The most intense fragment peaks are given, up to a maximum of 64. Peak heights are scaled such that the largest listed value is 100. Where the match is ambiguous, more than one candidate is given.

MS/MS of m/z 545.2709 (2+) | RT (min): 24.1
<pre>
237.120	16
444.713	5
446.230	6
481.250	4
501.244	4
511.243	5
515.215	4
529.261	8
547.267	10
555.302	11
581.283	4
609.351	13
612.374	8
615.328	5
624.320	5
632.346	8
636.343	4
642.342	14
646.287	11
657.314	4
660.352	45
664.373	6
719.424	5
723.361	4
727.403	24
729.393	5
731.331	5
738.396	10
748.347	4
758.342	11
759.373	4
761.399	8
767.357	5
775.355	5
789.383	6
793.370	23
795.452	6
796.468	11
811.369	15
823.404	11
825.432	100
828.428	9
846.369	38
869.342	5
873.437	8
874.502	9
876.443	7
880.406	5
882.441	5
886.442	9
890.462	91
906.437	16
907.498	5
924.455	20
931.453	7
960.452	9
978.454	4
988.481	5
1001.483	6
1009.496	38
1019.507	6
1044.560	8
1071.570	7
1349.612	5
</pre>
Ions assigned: y4 at 481.250, y5 +K at 609.351, y6 +E at 738.396, y7 +S at 825.432, y8 +Y at 988.481, b7 at 811.369, b8 +L at 924.455, b7-H2O at 793.370, b8-H2O at 906.437, a2 at 237.120
Proposed peptide: TYSEKTTLF - 99%
Modified residues: none | Calculated monoisotopic mass: 1088.5390 Da | Error: -10.8 ppm | Protein's organism: Homo sapiens | Precursor neutral mass: 1088.527 Da | Residues whose order the peaks leave open: none

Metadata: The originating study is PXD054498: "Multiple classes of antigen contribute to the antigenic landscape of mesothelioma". The sample was taken from Homo sapiens. Conditions of this sample: material: pleural effusion cells; clinical group: epithelioid malignant pleural mesothelioma; extract: HLA class I peptides (W6/32 immunoprecipitation). The analysis was done without digesting the sample with a protease. The mass spectrometer used for acquisition was Bruker Daltonics timsTOF series.